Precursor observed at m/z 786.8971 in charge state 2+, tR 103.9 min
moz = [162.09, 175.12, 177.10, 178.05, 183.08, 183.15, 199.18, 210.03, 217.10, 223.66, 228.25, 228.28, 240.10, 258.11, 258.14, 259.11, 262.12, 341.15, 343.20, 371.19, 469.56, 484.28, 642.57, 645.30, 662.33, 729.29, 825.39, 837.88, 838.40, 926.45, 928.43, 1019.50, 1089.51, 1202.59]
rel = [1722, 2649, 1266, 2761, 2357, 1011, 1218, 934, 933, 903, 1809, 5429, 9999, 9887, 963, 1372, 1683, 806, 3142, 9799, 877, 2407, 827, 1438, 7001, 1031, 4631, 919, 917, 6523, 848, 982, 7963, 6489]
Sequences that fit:
  [Acetyl]-ASGILYTYPENFR - fairly confident, 90%
Modifications: acetylation on the N-terminus
Precursor error: +11.2 ppm
Explained intensity: 74%
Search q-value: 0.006
From protein: Elongation factor 1-gamma (LOC112463236, A0A6J1QS30)
Observed mass: 1571.780 Da
Residues the ladder does not order: A1-G3, P9-F12
Annotation:
y1 175.12
b2-H2O 183.08
b3-H2O 240.10
b3 258.11
internal NF 262.12
internal PEN 341.15
a4 343.20
b4 371.19
b5 484.28
y5-NH3 645.30
y5 662.33
y6 825.39
y7 926.45
y8 1089.51
y9 1202.59

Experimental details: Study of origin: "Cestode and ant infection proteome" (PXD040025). Sampled organism(s): Temnothorax nylanderi. Proteins were subjected to digestion with trypsin. Fragmentation by HCD; spectra measured on Q Exactive HF.